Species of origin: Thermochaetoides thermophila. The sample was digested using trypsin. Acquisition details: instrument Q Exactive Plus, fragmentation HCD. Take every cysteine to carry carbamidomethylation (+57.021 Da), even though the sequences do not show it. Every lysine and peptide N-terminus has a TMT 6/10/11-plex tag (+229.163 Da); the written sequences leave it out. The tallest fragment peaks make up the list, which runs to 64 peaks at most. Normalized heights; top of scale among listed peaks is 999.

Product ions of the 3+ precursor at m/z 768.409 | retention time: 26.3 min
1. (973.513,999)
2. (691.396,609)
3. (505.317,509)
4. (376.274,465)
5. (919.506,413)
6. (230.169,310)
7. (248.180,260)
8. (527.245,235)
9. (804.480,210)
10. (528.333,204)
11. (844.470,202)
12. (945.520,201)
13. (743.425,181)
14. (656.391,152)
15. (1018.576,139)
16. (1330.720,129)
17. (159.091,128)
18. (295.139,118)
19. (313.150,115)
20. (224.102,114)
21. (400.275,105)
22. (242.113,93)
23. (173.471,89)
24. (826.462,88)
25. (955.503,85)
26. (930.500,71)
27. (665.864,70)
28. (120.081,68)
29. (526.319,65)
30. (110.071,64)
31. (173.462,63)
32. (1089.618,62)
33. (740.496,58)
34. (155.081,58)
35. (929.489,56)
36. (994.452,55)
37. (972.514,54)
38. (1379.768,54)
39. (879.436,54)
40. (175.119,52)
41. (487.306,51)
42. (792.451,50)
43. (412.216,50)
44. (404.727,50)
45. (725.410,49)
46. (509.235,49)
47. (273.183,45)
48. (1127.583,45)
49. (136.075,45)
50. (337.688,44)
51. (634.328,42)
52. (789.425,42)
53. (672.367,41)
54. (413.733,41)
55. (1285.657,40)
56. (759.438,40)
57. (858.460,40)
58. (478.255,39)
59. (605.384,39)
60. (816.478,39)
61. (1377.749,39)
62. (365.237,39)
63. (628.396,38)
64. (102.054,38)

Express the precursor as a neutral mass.
2302.205 Da, the result of (m/z minus 1.00728) times 3.

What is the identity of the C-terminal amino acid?
K, lysine.

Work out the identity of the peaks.
b7 at 973.513, y3 at 691.396, y2 at 505.317, y1 at 376.274, y5 at 919.506, cleaved tag at 230.169, int(PGSAVD) at 527.245, y4 at 804.480, b3 at 528.333, b6 at 844.470, a7 at 945.520, b5 at 743.425, b4 at 656.391, y6 at 1018.576, y10 at 1330.720, imm. W at 159.091, int(PGSA) at 313.150, int(PGS-H2O) at 224.102, b2 at 400.275, int(PGS) at 242.113, b6-H2O at 826.462, b7-H2O at 955.503, y10++ at 665.864, y7 at 1089.618, int(PG) at 155.081, y2-H2O at 487.306, int(PGSAV) at 412.216, b5-H2O at 725.410, b9 at 1127.583, y3-NH3++ at 337.688, b11 at 1285.657, a6 at 816.478, a4 at 628.396, imm. E at 102.054

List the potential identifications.
GIQQSTEPGSAVDLWEK
Confidence in the match: good, 90%

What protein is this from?
GPI ethanolamine phosphate transferase 3-like protein (CTHT_0023260, G0S4R5, Chaetomium thermophilum), residues 458 to 474.

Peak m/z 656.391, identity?
The peak at m/z 656.391 is b4: the first 4 residues (GIQQ), charge 1+.

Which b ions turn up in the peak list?
b2, b3, b4, b5, b6, b7, b9 and b11.

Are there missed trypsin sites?
It has none.